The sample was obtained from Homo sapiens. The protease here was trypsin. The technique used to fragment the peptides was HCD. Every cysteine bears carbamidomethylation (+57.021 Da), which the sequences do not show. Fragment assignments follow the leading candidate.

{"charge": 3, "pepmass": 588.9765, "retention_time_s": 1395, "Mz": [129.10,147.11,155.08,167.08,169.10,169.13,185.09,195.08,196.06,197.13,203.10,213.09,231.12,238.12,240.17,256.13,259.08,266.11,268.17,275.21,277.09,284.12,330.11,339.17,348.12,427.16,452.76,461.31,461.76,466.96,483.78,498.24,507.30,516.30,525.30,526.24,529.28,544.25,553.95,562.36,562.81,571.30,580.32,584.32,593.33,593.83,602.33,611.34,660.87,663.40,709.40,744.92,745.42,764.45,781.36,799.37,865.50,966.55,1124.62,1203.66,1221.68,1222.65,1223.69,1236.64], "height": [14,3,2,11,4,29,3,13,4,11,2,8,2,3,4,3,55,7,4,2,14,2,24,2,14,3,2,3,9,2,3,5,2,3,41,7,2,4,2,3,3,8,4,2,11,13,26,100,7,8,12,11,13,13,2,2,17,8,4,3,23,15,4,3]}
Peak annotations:
y1 +K	147.11
y2 +K	275.21
y4 +SV	461.31
y5 +T	562.36
y6 +T	663.40
y7 +T	764.45
y8 +T	865.50
y9 +T	966.55
y9(2+)	483.78
y11 +GT	1124.62
y11(2+)	562.81
y12 +P	1221.68
y12(2+)	611.34
y13(2+) +V	660.87
y14(2+) +P	709.40
y15(2+) +A	744.92
b2 +EM[Oxidation]	277.09
b3 +A	348.12
b5 +PV	544.25
b8 +PGT	799.37
y1-H2O	129.10
y10-H2O(2+)	525.30
y12-H2O	1203.66
y12-H2O(2+)	602.33
b2-CH4SO	213.09
b2-H2O	259.08
b3-CH4SO	284.12
b3-H2O	330.11
b4-H2O	427.16
b5-H2O	526.24
b8-H2O	781.36
int PG	155.08
int AP	169.10
int PV-CO	169.13
int TT-H2O	185.09
int PV	197.13
int TT	203.10
int PGT-H2O	238.12
int PGT	256.13
int APV	268.17
y15(2+) iso1	745.42
Shortlist:
#1 EM[Oxidation]APVPGTTTTTTSVKK [very strong]
PTMs: oxidation on M2; Monoisotopic mass: 1763.8975 Da; Precursor mass error: +5.7 ppm; Matched intensity: 80%; Protein's organism: Homo sapiens; Neutral mass: 1763.908 Da